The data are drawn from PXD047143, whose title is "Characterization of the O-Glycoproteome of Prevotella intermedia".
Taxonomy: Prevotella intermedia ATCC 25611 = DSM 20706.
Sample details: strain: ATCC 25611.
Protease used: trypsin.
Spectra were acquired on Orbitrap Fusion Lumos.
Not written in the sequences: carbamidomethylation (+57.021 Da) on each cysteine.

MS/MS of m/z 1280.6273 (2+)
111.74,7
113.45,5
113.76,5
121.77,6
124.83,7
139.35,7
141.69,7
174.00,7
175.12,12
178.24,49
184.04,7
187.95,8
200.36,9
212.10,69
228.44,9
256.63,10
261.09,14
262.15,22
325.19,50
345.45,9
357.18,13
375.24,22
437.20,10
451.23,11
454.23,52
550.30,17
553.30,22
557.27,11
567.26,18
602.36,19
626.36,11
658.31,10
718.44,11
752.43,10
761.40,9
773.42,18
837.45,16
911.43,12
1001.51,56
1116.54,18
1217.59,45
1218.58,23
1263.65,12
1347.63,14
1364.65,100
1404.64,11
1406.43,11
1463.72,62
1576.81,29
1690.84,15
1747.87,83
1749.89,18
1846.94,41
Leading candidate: EMPNIEVGNLVFTDNNGNNILSR - firm, 99%
Chemical formula: C108H174N32O38S | Precursor mass error: +0.5 ppm | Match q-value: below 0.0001 | Precursor neutral mass: 2559.240 Da | Residues the ladder does not order: E1-M2, P3-E6, G17-N18, N19-I20
Fragment matches:
111.74,7 n/a
113.45,5 n/a
113.76,5 n/a
121.77,6 n/a
124.83,7 n/a
139.35,7 n/a
141.69,7 n/a
174.00,7 n/a
175.12,12 y1
178.24,49 n/a
184.04,7 n/a
187.95,8 n/a
200.36,9 n/a
212.10,69 internal-PN
228.44,9 n/a
256.63,10 n/a
261.09,14 b2
262.15,22 y2
325.19,50 internal-PNI
345.45,9 n/a
357.18,13 internal-NIE
375.24,22 y3
437.20,10 n/a
451.23,11 n/a
454.23,52 internal-PNIE
550.30,17 n/a
553.30,22 internal-PNIEV
557.27,11 n/a
567.26,18 b5-H2O
602.36,19 y5
626.36,11 n/a
658.31,10 n/a
718.44,11 n/a
752.43,10 n/a
761.40,9 n/a
773.42,18 y7
837.45,16 n/a
911.43,12 n/a
1001.51,56 y9
1116.54,18 y10
1217.59,45 y11
1218.58,23 n/a
1263.65,12 n/a
1347.63,14 y12-NH3
1364.65,100 y12
1404.64,11 n/a
1406.43,11 n/a
1463.72,62 y13
1576.81,29 y14
1690.84,15 y15
1747.87,83 y16
1749.89,18 n/a
1846.94,41 y17